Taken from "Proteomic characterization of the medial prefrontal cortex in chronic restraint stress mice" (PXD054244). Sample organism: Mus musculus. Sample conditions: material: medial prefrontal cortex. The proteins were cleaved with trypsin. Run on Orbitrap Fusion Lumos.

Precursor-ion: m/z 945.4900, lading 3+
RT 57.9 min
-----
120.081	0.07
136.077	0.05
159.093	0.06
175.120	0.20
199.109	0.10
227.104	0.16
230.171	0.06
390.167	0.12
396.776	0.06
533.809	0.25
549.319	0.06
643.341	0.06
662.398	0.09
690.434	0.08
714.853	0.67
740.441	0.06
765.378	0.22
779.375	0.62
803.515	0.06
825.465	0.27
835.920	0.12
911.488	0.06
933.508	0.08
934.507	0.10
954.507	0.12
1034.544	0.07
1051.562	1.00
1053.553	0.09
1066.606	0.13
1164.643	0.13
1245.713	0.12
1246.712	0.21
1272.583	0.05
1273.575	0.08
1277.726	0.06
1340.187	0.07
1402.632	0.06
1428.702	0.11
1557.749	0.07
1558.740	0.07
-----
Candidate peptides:
* (+304.21)-RVFIMDSC(+57.02)DELIPEYLNFIR (99%)
Modified residues: a TMTpro tag on the N-terminus and carbamidomethylation on C8; Chemical formula: C122[13C]7H201N29[15N]2O36S2; Calculated mass: 2833.4467 Da; Error: +0.5 ppm; Intensity explained: 77%; Backbone bonds with an ion: 10 of 19; Protein: Heat shock protein HSP 90-beta (Hsp90ab1, P11499); Position in protein: 359-378; Neutral mass: 2833.448 Da; Residues whose order the peaks leave open: R1-D6, S7-D9, N17-I19
Interpreted peaks:
120.081  imm F
136.077  imm Y
175.120  y(1)
199.109  int(PE-CO)
227.104  int(PE)
390.167  int(PEY)
533.809  b(6)^2
549.319  y(4)
662.398  y(5)
690.434  b(3)-NH3
714.853  b(9)^2
779.375  b(10)^2
803.515  b(4)-NH3
825.465  y(6)
835.920  b(11)^2
954.507  y(7)
1034.544  y(8)-NH3
1051.562  y(8)
1066.606  b(6)
1164.643  y(9)
1277.726  y(10)
1428.702  b(9)
1557.749  b(10)
1558.740  b(10) isotope